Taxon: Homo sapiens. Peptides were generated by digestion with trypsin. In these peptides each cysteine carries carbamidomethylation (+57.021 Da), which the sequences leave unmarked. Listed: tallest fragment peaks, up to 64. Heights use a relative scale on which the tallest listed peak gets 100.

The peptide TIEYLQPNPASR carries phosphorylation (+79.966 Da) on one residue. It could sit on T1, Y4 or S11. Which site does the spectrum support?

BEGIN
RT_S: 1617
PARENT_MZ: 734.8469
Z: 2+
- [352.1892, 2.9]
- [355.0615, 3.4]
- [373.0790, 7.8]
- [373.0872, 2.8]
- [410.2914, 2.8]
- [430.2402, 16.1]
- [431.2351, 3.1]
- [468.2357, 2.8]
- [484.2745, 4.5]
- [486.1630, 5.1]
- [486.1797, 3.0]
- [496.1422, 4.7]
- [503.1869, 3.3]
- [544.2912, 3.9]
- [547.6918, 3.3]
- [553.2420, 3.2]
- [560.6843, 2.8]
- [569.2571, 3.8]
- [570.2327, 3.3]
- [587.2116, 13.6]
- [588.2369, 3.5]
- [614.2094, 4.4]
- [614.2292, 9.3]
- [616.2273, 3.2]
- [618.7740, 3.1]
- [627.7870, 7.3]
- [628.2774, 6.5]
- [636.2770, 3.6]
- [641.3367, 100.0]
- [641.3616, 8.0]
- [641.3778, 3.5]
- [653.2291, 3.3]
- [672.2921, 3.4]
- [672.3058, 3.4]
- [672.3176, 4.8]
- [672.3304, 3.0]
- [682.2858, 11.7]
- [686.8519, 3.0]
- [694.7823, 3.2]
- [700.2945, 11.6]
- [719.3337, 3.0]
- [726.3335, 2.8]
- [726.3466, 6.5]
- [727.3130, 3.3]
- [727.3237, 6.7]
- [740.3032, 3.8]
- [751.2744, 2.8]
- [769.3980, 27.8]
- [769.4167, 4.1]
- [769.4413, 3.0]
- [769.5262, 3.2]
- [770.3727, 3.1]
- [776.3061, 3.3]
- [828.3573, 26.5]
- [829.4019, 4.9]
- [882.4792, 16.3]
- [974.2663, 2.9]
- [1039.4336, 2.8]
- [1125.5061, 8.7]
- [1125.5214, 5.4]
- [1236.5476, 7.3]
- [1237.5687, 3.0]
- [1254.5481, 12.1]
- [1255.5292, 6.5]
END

The location is Y4: TIEY(+79.97)LQPNPASR. Supporting ion data: y10^2+ at 627.7870, y9 at 1125.5061 and y10 at 1254.5481. Fit: Y4, not T1. y6 at 641.3367, y7 at 769.3980 and b6 at 828.3573: consistent with Y4, not with S11.

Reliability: 0.99
Peak annotations: {"430.24": "y4", "544.29": "y5", "641.34": "y6", "769.40": "y7", "882.48": "y8", "1125.51": "y9", "1254.55": "y10", "627.79": "y10^2+", "587.21": "b4", "700.29": "b5", "828.36": "b6", "1039.43": "b8", "1236.55": "y10-H2O", "618.77": "y10-H2O^2+", "682.29": "b5-H2O", "726.33": "p-NH3^2+", "373.08": "int EY(+79.97)", "486.16": "int IEY(+79.97)"}